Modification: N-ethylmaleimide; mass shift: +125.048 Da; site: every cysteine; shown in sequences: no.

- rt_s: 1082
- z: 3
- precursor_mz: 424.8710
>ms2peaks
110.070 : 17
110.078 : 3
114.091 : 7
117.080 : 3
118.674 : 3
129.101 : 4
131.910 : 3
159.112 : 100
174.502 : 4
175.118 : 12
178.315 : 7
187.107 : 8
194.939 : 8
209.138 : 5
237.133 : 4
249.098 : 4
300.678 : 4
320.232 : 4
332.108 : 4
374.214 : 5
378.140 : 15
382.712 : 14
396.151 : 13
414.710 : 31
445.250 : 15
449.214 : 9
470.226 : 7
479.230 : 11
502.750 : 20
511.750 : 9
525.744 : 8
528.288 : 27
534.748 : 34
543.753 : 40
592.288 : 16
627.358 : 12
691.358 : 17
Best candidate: SVEEHVM[Oxidation]AGAAR (99%)
PTMs: oxidation on M7
Elemental formula: C51H85N17O19S
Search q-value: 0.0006
Residues the ladder does not order: S1-V2, G9-A11
Annotated peaks: a2 (159.11), y10++ (543.75), y10-H2O++ (534.75), y8++ (414.71), y6-CH4SO (528.29), imm(H) (110.07), y7 (691.36), y6 (592.29), internal EEH-H2O (378.14), y5 (445.25), y8-CH4SO++ (382.71), internal EEH (396.15), y7-CH4SO (627.36), y1 (175.12), y9++ (479.23), y10-CH4SO++ (511.75), b2 (187.11), y9-H2O++ (470.23), internal HV-CO (209.14), y4 (374.21), internal HV (237.13)

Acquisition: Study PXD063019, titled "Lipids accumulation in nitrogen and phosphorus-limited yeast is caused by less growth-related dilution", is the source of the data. The study's record names Yarrowia lipolytica and Rhodotorula toruloides. Recorded for this sample: strain: IFO0880; material: cells; method: label-free data-dependent acquisition, Orbitrap Fusion Lumos. The sample was digested using trypsin. The experiment used HCD for fragmentation.